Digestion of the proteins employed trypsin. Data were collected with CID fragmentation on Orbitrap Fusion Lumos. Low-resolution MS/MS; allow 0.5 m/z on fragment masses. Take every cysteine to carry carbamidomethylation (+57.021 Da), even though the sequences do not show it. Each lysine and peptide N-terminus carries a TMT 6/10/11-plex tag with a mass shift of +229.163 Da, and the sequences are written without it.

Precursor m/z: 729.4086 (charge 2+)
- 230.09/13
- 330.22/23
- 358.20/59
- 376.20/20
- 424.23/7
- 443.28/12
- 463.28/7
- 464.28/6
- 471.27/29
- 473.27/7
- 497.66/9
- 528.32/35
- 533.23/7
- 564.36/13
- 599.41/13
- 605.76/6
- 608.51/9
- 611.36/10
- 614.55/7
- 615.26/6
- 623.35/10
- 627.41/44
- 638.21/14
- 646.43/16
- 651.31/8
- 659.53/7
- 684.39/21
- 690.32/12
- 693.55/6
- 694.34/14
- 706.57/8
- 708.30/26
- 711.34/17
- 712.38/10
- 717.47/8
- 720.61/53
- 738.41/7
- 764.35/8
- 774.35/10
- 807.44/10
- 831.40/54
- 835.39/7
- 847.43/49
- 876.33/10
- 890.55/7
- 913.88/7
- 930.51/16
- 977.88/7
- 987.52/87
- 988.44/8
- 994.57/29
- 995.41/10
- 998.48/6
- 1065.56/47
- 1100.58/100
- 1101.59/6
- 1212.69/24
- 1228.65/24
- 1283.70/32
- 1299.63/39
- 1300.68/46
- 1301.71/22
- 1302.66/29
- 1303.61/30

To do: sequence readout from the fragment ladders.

In neutral form, the 2+ precursor at m/z 729.4086 has a mass of 1456.803 Da.

The y ladder begins at 19.018 (water plus a proton) and is read from the C-terminus:
y? 464.28: +445.26 = an unread stretch
y? 611.36: +147.08 = F
y? 774.35: +162.99 = Y
y? 831.40: +57.05 = G
y? 930.51: +99.11 = V
y? 987.52: +57.01 = G
y? 1100.58: +113.06 = L/I
From the final y ion to the full peptide (MH+): 357.23 = Q with the terminal +229.16

The b ions, taken from the N-terminus, build up from a proton (1.007):
b1 358.20: +357.19 = Q with the terminal +229.16
b2 471.27: +113.07 = L/I
b3 528.32: +57.05 = G
b4 627.41: +99.09 = V
b5 684.39: +56.98 = G
b6 847.43: +163.04 = Y
b7 994.57: +147.14 = F
b8 1065.56: +70.99 = A
b9 1212.69: +147.13 = F
b10 1283.70: +71.01 = A
How far from the last b ion to MH+ minus water? 156.10 = R

QLGVGYFAFAR, calculated mass 1456.803 Da, is the peptide that was matched. The ladders do not distinguish L from I.

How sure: 0.99
Ions assigned: 1100.58 y10, 987.52 y9, 358.20 b1, 831.40 y7, 720.61 prec-H2O++, 847.43 b6, 1065.56 b8, 627.41 b4, 528.32 b3, 1283.70 b10, 471.27 b2, 994.57 b7, 1212.69 b9, 330.22 a1, 684.39 b5, 376.20 y3-NH3, 930.51 y8, 599.41 a4, 443.28 a2, 774.35 y6, 611.36 y5, 995.41 b7 M+1, 988.44 y9 M+1, 1101.59 y10 M+1, 464.28 y4